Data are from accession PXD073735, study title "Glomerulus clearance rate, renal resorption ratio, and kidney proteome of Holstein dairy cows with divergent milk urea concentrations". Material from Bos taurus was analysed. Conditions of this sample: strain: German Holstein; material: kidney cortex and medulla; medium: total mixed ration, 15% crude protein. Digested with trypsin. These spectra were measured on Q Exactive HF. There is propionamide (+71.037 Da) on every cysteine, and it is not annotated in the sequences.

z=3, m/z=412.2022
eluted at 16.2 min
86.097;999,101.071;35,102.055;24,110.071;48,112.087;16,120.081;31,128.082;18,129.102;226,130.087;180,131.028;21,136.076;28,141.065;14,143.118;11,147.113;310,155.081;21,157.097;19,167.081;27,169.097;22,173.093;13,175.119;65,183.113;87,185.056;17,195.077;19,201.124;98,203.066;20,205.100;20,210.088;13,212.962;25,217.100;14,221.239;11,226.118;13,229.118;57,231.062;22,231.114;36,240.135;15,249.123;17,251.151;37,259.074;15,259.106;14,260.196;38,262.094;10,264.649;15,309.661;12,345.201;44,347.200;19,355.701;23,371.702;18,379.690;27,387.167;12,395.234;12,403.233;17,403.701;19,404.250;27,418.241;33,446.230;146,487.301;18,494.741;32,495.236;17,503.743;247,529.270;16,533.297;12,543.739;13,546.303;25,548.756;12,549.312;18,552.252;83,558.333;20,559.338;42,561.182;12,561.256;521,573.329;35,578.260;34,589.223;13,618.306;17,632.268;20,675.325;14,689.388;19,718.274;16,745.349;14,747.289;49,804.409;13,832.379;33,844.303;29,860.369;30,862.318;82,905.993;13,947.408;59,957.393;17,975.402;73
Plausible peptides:
#1 LDDSDREGSIK [almost certain]
Elemental formula: C49H83N15O22
Intensity explained: 69%
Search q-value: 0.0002
Protein: Interferon-induced protein with tetratricopeptide repeats 5 (IFIT5, Q17QZ9)
Taxon: Bos taurus
Measured neutral mass: 1233.585 Da
Stretches of unproven order: S4-D5, G8-S9
Fragment ions:
86.10,imm. L/I
102.06,imm. E
112.09,imm. R-NH3
129.10,y1-H2O
130.09,y1-NH3
147.11,y1
185.06,int(DS-H2O)
201.12,a2
203.07,int(DS)
229.12,b2
231.06,int(DD)
260.20,y2
345.20,y6(2+)
404.25,y4
446.23,y8(2+)
494.74,y9-H2O(2+)
495.24,y9-NH3(2+)
503.74,y9(2+)
533.30,y5
552.25,y10-H2O(2+)
561.26,y10(2+)
689.39,y6
947.41,a9
957.39,b9-H2O
975.40,b9